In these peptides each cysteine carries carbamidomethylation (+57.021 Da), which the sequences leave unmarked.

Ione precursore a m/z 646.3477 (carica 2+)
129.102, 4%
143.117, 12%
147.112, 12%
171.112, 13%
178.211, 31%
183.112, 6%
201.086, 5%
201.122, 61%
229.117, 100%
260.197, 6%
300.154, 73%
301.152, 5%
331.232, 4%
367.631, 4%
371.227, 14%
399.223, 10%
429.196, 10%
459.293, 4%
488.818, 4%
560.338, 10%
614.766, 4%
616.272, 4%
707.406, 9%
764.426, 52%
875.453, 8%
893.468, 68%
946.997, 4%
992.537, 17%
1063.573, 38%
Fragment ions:
147.112,y1 +K
260.197,y2 +I
331.232,y3 +A
459.293,y4 +Q
560.338,y5 +T
707.406,y6 +F
764.426,y7 +G
893.468,y8 +E
992.537,y9 +V
1063.573,y10 +A
229.117,b2 +VE
300.154,b3 +A
399.223,b4 +V
129.102,y1-18
875.453,y8-18
201.122,a2
371.227,a4
143.117,int(AV-28)
171.112,int(AV)
201.086,int(EA)
301.152,int(TQA)
429.196,int(EAVE)
Candidate: VEAVEGFTQAIK
P(correct): 99%
Calculated mass: 1290.6820 Da
Precursor mass error: -0.9 ppm
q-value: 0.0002
Neutral mass: 1290.681 Da

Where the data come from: Species of origin: Mycolicibacterium smegmatis. Recorded for this sample: material: cells; genotype: wild type (untagged); time: stationary phase (24 h); medium: Middlebrook 7H9 with 0.2% glycerol and 0.05% Tween 80; extract: anti-FLAG immunoprecipitation eluate. Protein digestion was performed with trypsin. MS/MS on Orbitrap Fusion Lumos, fragmentation by HCD.